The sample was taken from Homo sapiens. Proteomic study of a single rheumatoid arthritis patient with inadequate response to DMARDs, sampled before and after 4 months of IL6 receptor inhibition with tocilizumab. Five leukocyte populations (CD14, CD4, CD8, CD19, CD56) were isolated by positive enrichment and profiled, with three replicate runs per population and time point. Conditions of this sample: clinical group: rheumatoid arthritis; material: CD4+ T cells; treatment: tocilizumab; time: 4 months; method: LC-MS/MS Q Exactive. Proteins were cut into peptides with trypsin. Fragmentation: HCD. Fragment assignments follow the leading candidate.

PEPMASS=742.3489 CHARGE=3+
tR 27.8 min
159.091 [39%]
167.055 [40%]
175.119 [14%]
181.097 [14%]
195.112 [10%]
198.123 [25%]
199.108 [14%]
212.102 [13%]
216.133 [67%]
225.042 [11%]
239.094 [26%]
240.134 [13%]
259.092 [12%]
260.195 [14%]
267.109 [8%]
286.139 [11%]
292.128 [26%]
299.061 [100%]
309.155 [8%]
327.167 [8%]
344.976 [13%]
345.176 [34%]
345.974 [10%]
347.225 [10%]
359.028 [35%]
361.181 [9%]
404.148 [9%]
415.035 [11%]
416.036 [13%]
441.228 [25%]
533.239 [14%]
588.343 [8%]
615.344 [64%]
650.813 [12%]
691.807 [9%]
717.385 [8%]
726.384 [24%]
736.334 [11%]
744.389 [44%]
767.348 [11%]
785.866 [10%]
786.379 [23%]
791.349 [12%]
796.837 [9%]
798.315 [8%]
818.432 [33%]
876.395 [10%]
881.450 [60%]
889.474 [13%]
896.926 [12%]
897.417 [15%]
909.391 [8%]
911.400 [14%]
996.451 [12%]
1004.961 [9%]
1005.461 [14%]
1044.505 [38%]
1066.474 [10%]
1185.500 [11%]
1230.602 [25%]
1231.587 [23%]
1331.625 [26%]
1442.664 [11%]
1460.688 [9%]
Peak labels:
- y2 +LK, 260.195
- y3 +S, 347.225
- y6 +GPN, 615.344
- y7 +E, 744.389
- y8 +H, 881.450
- y8^2, 441.228
- y9 +Y, 1044.505
- y10 +W, 1230.602
- y11 +T, 1331.625
- y16^2, 1004.961
- b2 +SK, 216.133
- b3 +E, 345.176
- y7-H2O, 726.384
- y12-NH3, 1442.664
- y13-NH3^2, 785.866
- y16-NH3^2, 996.451
- b2-H2O, 198.123
- b2-NH3, 199.108
- b3-H2O, 327.167
- b12-NH3^2, 796.837
- prec-NH3^3, 736.334
- int. PN, 212.102
- int. EE, 259.092
- int. HE, 267.109
- int. YQ, 292.128
- immonium W, 159.091
- y16^2 13C, 1005.461
Candidate sequences:
1. SKEEYQQTWYHEGPNSLK as its M+1 isotope: 90%
Mods: none; Formula: C99H142N26O33; Calculated monoisotopic mass: 2223.0233 Da; Explained intensity: 52%; Bond coverage: 10 of 17; Source protein: U4/U6 small nuclear ribonucleoprotein Prp4 (PRPF4, O43172); Location: 158-175; Protein's organism: Homo sapiens; Measured neutral mass: 2224.025 Da (M+1 peak); Residues whose order the peaks leave open: S1-K2, E4-Q7, G13-N15, L17-K18